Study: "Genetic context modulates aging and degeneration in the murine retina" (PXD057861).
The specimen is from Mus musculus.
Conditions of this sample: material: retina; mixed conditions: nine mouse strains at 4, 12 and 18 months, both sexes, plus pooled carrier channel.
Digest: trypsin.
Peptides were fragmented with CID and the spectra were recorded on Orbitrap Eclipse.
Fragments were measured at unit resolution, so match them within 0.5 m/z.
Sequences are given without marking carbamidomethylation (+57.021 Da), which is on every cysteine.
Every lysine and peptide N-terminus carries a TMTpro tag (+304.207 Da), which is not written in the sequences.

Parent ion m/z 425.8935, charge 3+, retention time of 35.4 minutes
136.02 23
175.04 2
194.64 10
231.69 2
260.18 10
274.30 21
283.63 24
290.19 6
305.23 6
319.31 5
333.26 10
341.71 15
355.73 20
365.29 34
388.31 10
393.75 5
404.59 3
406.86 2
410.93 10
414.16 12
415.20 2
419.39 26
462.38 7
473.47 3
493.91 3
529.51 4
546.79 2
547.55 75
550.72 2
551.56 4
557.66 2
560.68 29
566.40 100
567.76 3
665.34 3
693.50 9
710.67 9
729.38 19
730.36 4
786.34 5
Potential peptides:
#1 NFYVTGDR - 0.99
Chemical formula: C51[13C]7H87N13[15N]2O17; Calculated monoisotopic mass: 1274.6580 Da; Precursor error: +0.5 ppm; Explained intensity: 65%; Bonds covered: 5 of 7; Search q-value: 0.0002; From protein: Acyl-coenzyme A synthetase ACSM4, mitochondrial (Acsm4, Q80W40); Residues: 449-456; Protein's organism: Mus musculus; Order not shown by the fragments: V4-G6
Explained peaks:
136.02 23 imm(Y)
175.04 2 y1
194.64 10 none
231.69 2 none
260.18 10 none
274.30 21 y5++
283.63 24 none
290.19 6 y2
305.23 6 none
319.31 5 none
333.26 10 none
341.71 15 none
355.73 20 y6++
365.29 34 b3++
388.31 10 none
393.75 5 none
404.59 3 none
406.86 2 none
410.93 10 none
414.16 12 none
415.20 2 none
419.39 26 b1
462.38 7 none
473.47 3 none
493.91 3 b6++
529.51 4 none
546.79 2 none
547.55 75 y5
550.72 2 none
551.56 4 b7++
557.66 2 none
560.68 29 none
566.40 100 b2
567.76 3 none
665.34 3 none
693.50 9 y6-NH3
710.67 9 y6
729.38 19 b3
730.36 4 b3 13C
786.34 5 none